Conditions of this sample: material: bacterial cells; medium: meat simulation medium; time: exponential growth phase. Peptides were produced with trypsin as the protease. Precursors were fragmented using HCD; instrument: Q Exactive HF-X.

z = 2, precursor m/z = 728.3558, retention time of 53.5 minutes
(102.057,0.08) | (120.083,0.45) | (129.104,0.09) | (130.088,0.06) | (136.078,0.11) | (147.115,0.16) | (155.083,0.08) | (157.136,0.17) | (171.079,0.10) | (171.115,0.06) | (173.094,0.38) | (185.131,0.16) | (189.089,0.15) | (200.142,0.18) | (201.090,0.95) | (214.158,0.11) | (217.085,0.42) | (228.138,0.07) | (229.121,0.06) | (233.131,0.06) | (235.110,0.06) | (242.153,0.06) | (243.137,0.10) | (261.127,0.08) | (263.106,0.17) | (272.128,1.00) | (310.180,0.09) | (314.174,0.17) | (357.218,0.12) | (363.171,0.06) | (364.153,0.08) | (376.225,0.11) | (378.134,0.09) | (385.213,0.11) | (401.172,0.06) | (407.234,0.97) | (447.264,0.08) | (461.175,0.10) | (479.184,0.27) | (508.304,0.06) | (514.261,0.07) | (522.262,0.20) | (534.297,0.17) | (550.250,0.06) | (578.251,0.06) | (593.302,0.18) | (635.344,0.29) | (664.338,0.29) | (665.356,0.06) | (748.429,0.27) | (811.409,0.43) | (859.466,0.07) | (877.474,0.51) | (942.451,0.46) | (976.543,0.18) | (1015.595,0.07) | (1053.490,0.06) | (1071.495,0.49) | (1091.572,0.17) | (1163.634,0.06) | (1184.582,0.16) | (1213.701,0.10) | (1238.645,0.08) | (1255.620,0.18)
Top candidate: AEALEMFAADPYK (0.99)
Monoisotopic mass: 1454.6752 Da
Error: +15.0 ppm
Explained intensity: 63%
From protein: Threonine--tRNA ligase (thrS, A0A9Q3T008)
Protein's organism: Leuconostoc gasicomitatum
Order taken from the database: A1-E2
Interpreted peaks: 102.057 = imm E, 120.083 = imm F, 129.104 = y1-H2O, 130.088 = y1-NH3, 136.078 = imm Y, 147.115 = y1, 157.136 = internal AL-CO, 173.094 = a2, 185.131 = internal AL, 201.090 = b2, 233.131 = internal PY-CO, 243.137 = internal LE, 261.127 = internal PY, 272.128 = b3, 310.180 = y2, 314.174 = internal EAL, 357.218 = a4, 385.213 = b4, 407.234 = y3, 514.261 = b5, 522.262 = y4, 593.302 = y5, 664.338 = y6, 811.409 = y7, 942.451 = y8, 1053.490 = y9-H2O, 1071.495 = y9, 1184.582 = y10, 1255.620 = y11
Another precursor seems to contribute: TDFDVELTSAGTAK, charge 2, m/z 727.86; its peaks: 217.085 = b2, 364.153 = b3, 376.225 = y4, 447.264 = y5, 479.184 = b4, 534.297 = y6, 578.251 = b5, 635.344 = y7, 748.429 = y8, 877.474 = y9, 976.543 = y10, 1091.572 = y11, 1238.645 = y12